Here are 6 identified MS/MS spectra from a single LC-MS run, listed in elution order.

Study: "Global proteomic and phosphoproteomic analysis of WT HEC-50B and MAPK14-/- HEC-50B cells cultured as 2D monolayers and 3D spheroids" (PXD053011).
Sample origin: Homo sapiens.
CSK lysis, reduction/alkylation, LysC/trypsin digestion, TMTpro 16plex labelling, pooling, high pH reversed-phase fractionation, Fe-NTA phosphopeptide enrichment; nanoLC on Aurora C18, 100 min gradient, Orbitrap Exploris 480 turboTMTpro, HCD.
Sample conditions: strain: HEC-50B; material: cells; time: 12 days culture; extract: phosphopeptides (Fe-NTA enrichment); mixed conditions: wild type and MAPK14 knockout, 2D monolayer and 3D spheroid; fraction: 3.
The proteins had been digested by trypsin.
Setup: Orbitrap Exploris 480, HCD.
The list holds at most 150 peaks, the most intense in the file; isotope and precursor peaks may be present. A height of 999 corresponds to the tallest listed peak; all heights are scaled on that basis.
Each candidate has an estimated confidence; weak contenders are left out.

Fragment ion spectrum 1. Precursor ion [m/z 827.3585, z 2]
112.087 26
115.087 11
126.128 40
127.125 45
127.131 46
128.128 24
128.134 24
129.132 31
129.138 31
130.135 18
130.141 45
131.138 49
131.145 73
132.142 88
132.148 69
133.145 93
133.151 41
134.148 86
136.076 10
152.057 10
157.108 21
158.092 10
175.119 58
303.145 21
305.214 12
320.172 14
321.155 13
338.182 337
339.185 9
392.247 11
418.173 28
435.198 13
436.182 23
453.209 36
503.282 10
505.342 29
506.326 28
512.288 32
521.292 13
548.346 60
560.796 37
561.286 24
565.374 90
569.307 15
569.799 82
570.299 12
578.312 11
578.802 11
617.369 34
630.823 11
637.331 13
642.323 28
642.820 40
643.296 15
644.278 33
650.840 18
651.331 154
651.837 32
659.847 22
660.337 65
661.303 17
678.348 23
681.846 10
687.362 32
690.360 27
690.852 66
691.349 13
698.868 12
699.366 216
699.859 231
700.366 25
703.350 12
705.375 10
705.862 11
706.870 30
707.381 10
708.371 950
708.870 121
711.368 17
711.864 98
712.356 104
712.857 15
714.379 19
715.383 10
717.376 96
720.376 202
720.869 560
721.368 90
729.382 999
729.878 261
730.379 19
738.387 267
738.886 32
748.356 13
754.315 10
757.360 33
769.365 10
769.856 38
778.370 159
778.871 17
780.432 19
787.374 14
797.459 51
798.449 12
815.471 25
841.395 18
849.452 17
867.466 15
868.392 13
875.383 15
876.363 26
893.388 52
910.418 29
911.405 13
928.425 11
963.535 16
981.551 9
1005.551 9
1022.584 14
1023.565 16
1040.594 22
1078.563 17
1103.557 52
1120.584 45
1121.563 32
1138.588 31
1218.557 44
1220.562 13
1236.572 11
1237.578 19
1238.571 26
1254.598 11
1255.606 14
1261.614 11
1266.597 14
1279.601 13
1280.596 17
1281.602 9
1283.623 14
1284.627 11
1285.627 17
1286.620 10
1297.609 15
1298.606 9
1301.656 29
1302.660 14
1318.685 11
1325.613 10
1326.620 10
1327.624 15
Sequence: [TMTpro]-SRS[Phospho]YS[Phospho]RDYR
Match confidence: 0.85
Other possibilities: none in contention
Chemical formula: C57[13C]7H103N19[15N]2O26P2 | Order not shown by the fragments: S3-R6
Fragment annotation: 338.18 (y2), 778.37 (precursor-98(2+)), 133.15 (reporter), 132.14 (reporter), 134.15 (reporter), 131.15 (reporter), 132.15 (reporter), 548.35 (b2), 175.12 (y1), 131.14 (reporter), 127.13 (reporter), 130.14 (reporter), 127.13 (reporter), 1218.56 (b7-98), 133.15 (reporter), 126.13 (reporter), 453.21 (y3), 617.37 (b3-98), 129.13 (reporter), 129.14 (reporter), 112.09 (immonium R-17), 128.13 (reporter), 128.13 (reporter), 436.18 (y3-17), 157.11 (y1-18), 780.43 (b4-98), 130.14 (reporter), 841.40 (y6-98), 778.87 (precursor-98(2+) M+1), 320.17 (y2-18), 435.20 (y3-18), 321.16 (y2-17), 305.21 (whole tag), 392.25 (b1), 136.08 (immonium Y), 158.09 (y1-17), 339.19 (y2 M+1)

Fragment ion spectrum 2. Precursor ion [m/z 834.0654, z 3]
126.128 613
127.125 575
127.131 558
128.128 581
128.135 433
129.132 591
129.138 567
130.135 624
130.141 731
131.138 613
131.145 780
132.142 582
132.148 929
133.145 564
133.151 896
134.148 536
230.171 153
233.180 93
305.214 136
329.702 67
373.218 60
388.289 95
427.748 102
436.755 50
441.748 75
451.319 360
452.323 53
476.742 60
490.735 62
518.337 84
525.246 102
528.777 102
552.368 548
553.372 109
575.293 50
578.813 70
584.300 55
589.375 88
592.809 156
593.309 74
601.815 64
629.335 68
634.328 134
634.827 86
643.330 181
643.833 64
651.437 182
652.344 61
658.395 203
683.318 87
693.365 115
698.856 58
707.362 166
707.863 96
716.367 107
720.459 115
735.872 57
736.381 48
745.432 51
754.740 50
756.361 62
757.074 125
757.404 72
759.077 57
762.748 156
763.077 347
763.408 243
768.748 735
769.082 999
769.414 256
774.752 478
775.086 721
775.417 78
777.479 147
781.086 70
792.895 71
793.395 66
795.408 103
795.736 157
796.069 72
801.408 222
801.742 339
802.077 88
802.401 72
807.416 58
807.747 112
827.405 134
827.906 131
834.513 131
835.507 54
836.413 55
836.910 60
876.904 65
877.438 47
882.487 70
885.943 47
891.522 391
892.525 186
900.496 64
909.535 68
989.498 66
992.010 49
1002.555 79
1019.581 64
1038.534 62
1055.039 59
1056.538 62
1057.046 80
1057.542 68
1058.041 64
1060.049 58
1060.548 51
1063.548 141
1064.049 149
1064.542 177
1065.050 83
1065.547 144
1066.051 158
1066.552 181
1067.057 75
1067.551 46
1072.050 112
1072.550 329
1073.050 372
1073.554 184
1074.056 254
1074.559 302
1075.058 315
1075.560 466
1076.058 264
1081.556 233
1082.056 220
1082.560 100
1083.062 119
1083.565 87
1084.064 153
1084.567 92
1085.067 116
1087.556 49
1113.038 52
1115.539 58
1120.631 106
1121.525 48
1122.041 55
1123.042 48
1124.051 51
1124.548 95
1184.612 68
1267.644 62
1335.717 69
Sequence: [TMTpro]-GRAS[Phospho]SHSSQTQGGGS[Phospho]VTK[TMTpro]
Match confidence: 0.90
Other possibilities: [TMTpro]-GRASS[Phospho]HSSQTQGGGS[Phospho]VTK[TMTpro], 0.10
The peaks do not settle the modification site.
Chemical formula: C83[13C]14H166N28[15N]4O40P2 | Order not shown by the fragments: G1-R2, S4-H6, S7-Q11, G12-S15
Fragment annotation for the first candidate: 132.15 (reporter), 133.15 (reporter), 131.15 (reporter), 130.14 (reporter), 130.14 (reporter), 126.13 (reporter), 131.14 (reporter), 129.13 (reporter), 132.14 (reporter), 128.13 (reporter), 127.13 (reporter), 129.14 (reporter), 133.15 (reporter), 127.13 (reporter), 552.37 (y2), 134.15 (reporter), 128.14 (reporter), 891.52 (y7-98), 451.32 (y1), 801.74 (precursor-98(3+) M+1), 801.41 (precursor-98(3+)), 658.40 (b4-98), 892.53 (y7-98 M+1), 651.44 (y3), 643.33 (b10-98(2+)), 707.36 (b11-98(2+)), 592.81 (b9-98(2+)), 777.48 (y5-98), 305.21 (whole tag), 720.46 (y4-98), 553.37 (y2 M+1), 1120.63 (y9-98), 528.78 (b8-98(2+)), 525.25 (b7-18(2+)), 707.86 (b11-98(2+) M+1), 589.38 (b3), 802.08 (precursor-98(3+) M+2), 683.32 (b10-18(2+)), 518.34 (b2), 441.75 (b6-98(2+)), 593.31 (b9-98(2+) M+1), 792.90 (b14-98(2+)), 882.49 (b6-98), 1335.72 (y11-98), 1184.61 (b9-98), 329.70 (b4-98(2+)), 793.40 (b14-98(2+) M+1), 989.50 (y7), 1019.58 (y8-98), 643.83 (b10-98(2+) M+1), 490.74 (b6(2+)), 373.22 (b5-98(2+)), 735.87 (b12-98(2+)), 452.32 (y1 M+1), 745.43 (b5-98)

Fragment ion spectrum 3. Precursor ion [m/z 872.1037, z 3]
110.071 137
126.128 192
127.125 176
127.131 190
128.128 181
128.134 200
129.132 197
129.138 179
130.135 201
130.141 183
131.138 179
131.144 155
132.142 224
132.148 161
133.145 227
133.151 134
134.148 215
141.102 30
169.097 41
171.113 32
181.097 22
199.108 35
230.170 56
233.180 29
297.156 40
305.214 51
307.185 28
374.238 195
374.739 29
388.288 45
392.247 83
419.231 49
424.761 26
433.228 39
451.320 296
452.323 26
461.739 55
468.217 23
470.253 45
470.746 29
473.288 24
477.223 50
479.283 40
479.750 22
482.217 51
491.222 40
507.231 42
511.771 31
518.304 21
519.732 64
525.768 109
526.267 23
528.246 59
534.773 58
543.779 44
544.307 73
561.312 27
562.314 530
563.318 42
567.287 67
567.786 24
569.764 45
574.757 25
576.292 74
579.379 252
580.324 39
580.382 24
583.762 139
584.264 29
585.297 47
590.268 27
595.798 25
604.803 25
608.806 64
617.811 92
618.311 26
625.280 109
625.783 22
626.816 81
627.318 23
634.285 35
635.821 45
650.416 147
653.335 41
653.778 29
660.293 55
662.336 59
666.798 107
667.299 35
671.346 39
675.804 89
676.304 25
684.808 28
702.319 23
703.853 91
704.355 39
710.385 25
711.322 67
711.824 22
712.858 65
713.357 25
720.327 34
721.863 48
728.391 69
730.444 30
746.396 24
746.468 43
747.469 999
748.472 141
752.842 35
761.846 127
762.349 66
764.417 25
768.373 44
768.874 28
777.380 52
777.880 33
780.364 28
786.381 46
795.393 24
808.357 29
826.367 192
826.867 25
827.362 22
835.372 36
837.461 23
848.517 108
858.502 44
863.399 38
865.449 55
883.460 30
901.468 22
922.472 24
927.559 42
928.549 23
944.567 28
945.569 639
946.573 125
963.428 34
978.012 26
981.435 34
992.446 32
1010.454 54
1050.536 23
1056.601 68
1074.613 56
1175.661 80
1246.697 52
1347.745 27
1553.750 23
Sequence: [TMTpro]-SST[Phospho]PSHGQTTATEPTPAQK[TMTpro]
Match confidence: 0.95
Other possibilities: none in contention
Chemical formula: C95[13C]14H179N26[15N]4O41P | Order not shown by the fragments: P4-H6
Fragment annotation: 747.47 (y4), 945.57 (y6), 562.31 (b3-98), 451.32 (y1), 579.38 (y2), 133.15 (reporter), 132.14 (reporter), 134.15 (reporter), 130.14 (reporter), 128.13 (reporter), 129.13 (reporter), 374.24 (y4(2+)), 126.13 (reporter), 826.37 (b5-18), 127.13 (reporter), 130.14 (reporter), 128.13 (reporter), 131.14 (reporter), 129.14 (reporter), 127.13 (reporter), 132.15 (reporter), 131.14 (reporter), 650.42 (y3), 748.47 (y4 M+1), 583.76 (b8(2+)), 110.07 (immonium H), 133.15 (reporter), 761.85 (b12-18(2+)), 946.57 (y6 M+1), 625.28 (b9-18(2+)), 848.52 (y5), 675.80 (b10-18(2+)), 392.25 (b1), 1175.66 (y8), 1056.60 (y7-18), 711.32 (b11-18(2+)), 762.35 (b12-18(2+) M+1), 519.73 (b7(2+)), 534.77 (b8-98(2+)), 1074.61 (y7), 660.29 (b3), 1246.70 (y9), 305.21 (whole tag), 482.22 (b6-18(2+)), 721.86 (b12-98(2+)), 585.30 (b9-98(2+)), 786.38 (b13-98(2+)), 635.82 (b10-98(2+)), 563.32 (b3-98 M+1), 927.56 (y6-18), 507.23 (internal PSHGQ), 169.10 (internal PA), 491.22 (b6(2+)), 479.28 (b2), 297.16 (internal PAQ), 671.35 (b11-98(2+)), 835.37 (b13(2+)), 199.11 (internal PT), 634.29 (b9(2+)), 720.33 (b11(2+)), 963.43 (b6-18), 981.44 (b6), 171.11 (internal PT-28), 141.10 (internal PA-28), 883.46 (b6-98), 730.44 (y4-17), 470.75 (b7-98(2+)), 374.74 (y4(2+) M+1), 584.26 (b8(2+) M+1), 684.81 (b10(2+)), 1347.75 (y10), 424.76 (y5(2+)), 452.32 (y1 M+1), 978.01 (y16(2+)), 574.76 (b8-18(2+)), 676.30 (b10-18(2+) M+1), 580.38 (y2 M+1), 746.40 (b5-98), 473.29 (y6(2+)), 928.55 (y6-17), 181.10 (internal PT-18), 625.78 (b9-18(2+) M+1), 711.82 (b11-18(2+) M+1)

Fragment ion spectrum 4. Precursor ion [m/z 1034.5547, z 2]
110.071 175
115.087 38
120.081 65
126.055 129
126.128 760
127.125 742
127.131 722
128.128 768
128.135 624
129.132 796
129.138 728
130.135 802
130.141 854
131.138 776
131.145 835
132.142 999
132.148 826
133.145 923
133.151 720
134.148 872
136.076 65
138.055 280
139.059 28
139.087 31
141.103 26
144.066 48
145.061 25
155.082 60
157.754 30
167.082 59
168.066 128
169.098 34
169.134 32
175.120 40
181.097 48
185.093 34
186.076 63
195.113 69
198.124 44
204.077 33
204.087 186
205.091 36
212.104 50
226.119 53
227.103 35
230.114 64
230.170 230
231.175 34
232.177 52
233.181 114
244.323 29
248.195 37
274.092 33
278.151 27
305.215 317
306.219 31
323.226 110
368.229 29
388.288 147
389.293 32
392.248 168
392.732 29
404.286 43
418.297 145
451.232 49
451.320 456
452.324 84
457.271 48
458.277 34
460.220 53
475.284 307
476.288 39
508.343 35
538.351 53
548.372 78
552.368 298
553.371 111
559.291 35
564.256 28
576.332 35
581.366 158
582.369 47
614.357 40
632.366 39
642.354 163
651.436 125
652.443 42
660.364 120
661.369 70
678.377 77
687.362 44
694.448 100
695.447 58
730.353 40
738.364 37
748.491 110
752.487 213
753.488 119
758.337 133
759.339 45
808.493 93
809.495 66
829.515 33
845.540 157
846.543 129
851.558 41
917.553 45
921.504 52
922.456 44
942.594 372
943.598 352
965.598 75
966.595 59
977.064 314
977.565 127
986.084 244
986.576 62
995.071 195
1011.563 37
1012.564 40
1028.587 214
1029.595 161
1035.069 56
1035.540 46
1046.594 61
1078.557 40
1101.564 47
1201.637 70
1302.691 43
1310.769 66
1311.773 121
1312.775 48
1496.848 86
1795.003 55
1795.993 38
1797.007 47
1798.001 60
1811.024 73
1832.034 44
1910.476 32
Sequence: [TMTpro]-ST[Phospho]GGAPTFNVTVTK[TMTpro]
Match confidence: 0.90
Other possibilities: [TMTpro]-STGGAPT[Phospho]FNVTVTK[TMTpro], 0.05; [TMTpro]-S[Phospho]TGGAPTFNVTVTK[TMTpro], 0.05
The peaks do not settle the modification site.
Chemical formula: C76[13C]14H149N18[15N]4O30P | Order not shown by the fragments: T2-A5, P6-F8
Fragment annotation for the first candidate: 132.14 (reporter), 133.15 (reporter), 134.15 (reporter), 130.14 (reporter), 131.15 (reporter), 132.15 (reporter), 130.14 (reporter), 129.13 (reporter), 131.14 (reporter), 128.13 (reporter), 126.13 (reporter), 127.13 (reporter), 129.14 (reporter), 127.13 (reporter), 133.15 (reporter), 128.14 (reporter), 451.32 (y1), 305.22 (whole tag), 475.28 (b2-98), 552.37 (y2), 752.49 (y4), 392.25 (b1), 758.34 (b5), 651.44 (y3), 660.36 (b5-98), 753.49 (y4 M+1), 553.37 (y2 M+1), 452.32 (y1 M+1), 965.60 (y6), 661.37 (b5-98 M+1), 1310.77 (y9), 120.08 (immonium F), 966.60 (y6 M+1), 460.22 (internal PTFN), 226.12 (internal GAP), 759.34 (b5 M+1), 652.44 (y3 M+1), 851.56 (y5), 476.29 (b2-98 M+1), 559.29 (internal PTFNV), 306.22 (whole tag M+1)

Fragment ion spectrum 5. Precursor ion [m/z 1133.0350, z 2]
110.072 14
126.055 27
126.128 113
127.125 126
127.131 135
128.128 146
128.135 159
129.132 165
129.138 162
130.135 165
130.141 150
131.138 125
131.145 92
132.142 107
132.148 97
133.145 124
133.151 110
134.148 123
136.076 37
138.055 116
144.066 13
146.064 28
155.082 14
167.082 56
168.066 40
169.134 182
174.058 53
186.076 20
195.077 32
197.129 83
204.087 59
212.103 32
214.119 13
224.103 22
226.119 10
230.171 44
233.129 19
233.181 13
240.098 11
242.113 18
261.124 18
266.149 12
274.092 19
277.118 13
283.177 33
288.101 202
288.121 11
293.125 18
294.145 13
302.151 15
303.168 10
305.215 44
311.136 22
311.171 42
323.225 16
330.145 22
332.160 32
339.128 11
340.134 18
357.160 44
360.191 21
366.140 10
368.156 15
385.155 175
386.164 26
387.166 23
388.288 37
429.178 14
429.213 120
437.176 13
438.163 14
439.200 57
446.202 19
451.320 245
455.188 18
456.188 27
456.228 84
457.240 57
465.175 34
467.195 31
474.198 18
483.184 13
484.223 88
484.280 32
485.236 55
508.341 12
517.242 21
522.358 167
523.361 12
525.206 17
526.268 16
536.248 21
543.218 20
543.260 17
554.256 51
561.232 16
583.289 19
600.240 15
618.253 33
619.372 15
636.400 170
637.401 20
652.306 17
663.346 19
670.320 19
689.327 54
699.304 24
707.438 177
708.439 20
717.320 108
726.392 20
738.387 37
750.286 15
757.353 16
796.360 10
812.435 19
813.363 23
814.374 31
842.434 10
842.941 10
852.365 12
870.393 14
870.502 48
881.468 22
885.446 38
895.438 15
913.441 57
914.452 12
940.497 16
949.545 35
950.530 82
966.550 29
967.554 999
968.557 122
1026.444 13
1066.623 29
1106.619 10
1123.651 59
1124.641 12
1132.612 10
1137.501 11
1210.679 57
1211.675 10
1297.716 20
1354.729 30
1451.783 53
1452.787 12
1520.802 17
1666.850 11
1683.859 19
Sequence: [Acetyl]-MNPVYS[Phospho]PGSSGVPYANAK[TMTpro]
Match confidence: 0.99
Other possibilities: none in contention
Chemical formula: C91[13C]7H151N22[15N]2O33PS | Order not shown by the fragments: Y5-S6
Fragment annotation: 967.55 (y6), 451.32 (y1), 288.10 (b2), 169.13 (internal PV-28), 707.44 (y4), 385.16 (b3), 636.40 (y3), 522.36 (y2), 130.14 (reporter), 129.13 (reporter), 129.14 (reporter), 128.14 (reporter), 130.14 (reporter), 128.13 (reporter), 127.13 (reporter), 127.13 (reporter), 131.14 (reporter), 133.15 (reporter), 134.15 (reporter), 968.56 (y6 M+1), 126.13 (reporter), 133.15 (reporter), 132.14 (reporter), 132.15 (reporter), 131.15 (reporter), 484.22 (b4), 456.23 (a4), 197.13 (internal PV), 950.53 (y6-17), 1123.65 (y8), 1210.68 (y9), 485.24 (internal PGSSGV), 174.06 (b1), 1451.78 (y12), 870.50 (y5), 305.22 (whole tag), 357.16 (a3), 311.17 (internal NPV), 136.08 (immonium Y), 332.16 (internal PYA), 212.10 (internal NP), 467.20 (b4-17), 1354.73 (y11), 1066.62 (y7), 146.06 (a1), 813.36 (b7-98), 224.10 (internal PGS-18), 360.19 (internal PVY), 517.24 (internal PYANA), 637.40 (y3 M+1), 1297.72 (y10), 708.44 (y4 M+1), 726.39 (y12(2+)), 1683.86 (y14-98), 446.20 (internal PYAN), 233.13 (internal PY-28), 261.12 (internal PY), 242.11 (internal PGS), 1520.80 (y13-98), 940.50 (y16-98(2+)), 619.37 (y3-17), 155.08 (internal PG), 523.36 (y2 M+1), 1452.79 (y12 M+1), 842.43 (y14-98(2+)), 1106.62 (y8-17), 1211.68 (y9 M+1), 842.94 (y14-98(2+) M+1)

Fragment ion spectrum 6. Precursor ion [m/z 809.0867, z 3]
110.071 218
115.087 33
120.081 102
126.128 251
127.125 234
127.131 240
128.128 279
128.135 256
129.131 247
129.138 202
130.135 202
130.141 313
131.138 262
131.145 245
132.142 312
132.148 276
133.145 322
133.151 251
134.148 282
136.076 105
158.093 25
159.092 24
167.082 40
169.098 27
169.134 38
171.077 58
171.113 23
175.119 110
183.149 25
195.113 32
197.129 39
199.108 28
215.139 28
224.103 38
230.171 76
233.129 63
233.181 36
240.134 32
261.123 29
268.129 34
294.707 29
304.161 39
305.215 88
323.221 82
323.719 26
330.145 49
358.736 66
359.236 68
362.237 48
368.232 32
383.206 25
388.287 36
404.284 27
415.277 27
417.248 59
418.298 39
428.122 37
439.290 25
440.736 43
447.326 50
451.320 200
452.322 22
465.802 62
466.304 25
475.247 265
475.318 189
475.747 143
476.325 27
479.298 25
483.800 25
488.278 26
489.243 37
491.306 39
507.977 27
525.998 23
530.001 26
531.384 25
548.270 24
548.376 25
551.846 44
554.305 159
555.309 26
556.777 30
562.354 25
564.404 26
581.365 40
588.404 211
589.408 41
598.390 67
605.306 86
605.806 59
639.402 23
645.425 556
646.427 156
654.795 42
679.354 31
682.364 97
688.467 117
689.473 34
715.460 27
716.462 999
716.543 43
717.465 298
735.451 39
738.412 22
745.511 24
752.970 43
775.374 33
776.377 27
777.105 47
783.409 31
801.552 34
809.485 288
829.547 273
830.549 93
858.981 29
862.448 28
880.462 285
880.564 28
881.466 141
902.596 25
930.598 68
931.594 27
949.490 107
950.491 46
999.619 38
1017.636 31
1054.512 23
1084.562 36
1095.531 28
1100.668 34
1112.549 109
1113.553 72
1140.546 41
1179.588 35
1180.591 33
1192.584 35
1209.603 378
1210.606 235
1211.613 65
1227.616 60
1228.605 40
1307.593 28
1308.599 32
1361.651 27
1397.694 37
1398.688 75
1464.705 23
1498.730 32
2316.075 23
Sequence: [TMTpro]-GLLGALTSTPYS[Phospho]PTQHLER
Match confidence: 0.99
Other possibilities: none in contention
Chemical formula: C98[13C]7H171N26[15N]2O35P | Order not shown by the fragments: T9-S12
Fragment annotation: 716.46 (b5), 645.43 (b4), 1209.60 (y10-98), 133.15 (reporter), 130.14 (reporter), 132.14 (reporter), 717.47 (b5 M+1), 880.46 (y7), 134.15 (reporter), 128.13 (reporter), 132.15 (reporter), 829.55 (b6), 475.25 (y8-98(2+)), 131.14 (reporter), 128.14 (reporter), 133.15 (reporter), 126.13 (reporter), 129.13 (reporter), 131.15 (reporter), 127.13 (reporter), 1210.61 (y10-98 M+1), 127.13 (reporter), 110.07 (immonium H), 588.40 (b3), 130.14 (reporter), 129.14 (reporter), 475.32 (b2), 554.31 (y4), 646.43 (b4 M+1), 475.75 (y8-98(2+) M+1), 881.47 (y7 M+1), 688.47 (a5), 175.12 (y1), 1112.55 (y9-98), 949.49 (y8-98), 136.08 (immonium Y), 682.36 (y5), 830.55 (b6 M+1), 305.22 (whole tag), 605.31 (y10-98(2+)), 1113.55 (y9-98 M+1), 930.60 (b7), 1211.61 (y10-98 M+2), 233.13 (internal PY-28), 417.25 (y3), 605.81 (y10-98(2+) M+1), 447.33 (a2), 362.24 (b1), 950.49 (y8-98 M+1), 440.74 (y7(2+)), 589.41 (b3 M+1), 304.16 (y2), 197.13 (internal LT-18), 999.62 (b8-18), 428.12 (internal PYS[Phospho]), 1397.69 (y12-98), 689.47 (a5 M+1), 1100.67 (b9-18), 801.55 (a6), 1498.73 (y13-98), 783.41 (y6), 1017.64 (b8), 556.78 (y9-98(2+)), 261.12 (internal PY), 199.11 (internal TP), 215.14 (internal LT), 862.45 (y7-18), 931.59 (b7 M+1), 476.33 (b2 M+1), 555.31 (y4 M+1), 902.60 (a7), 383.21 (y6-18(2+)), 158.09 (y1-17), 171.11 (internal LG)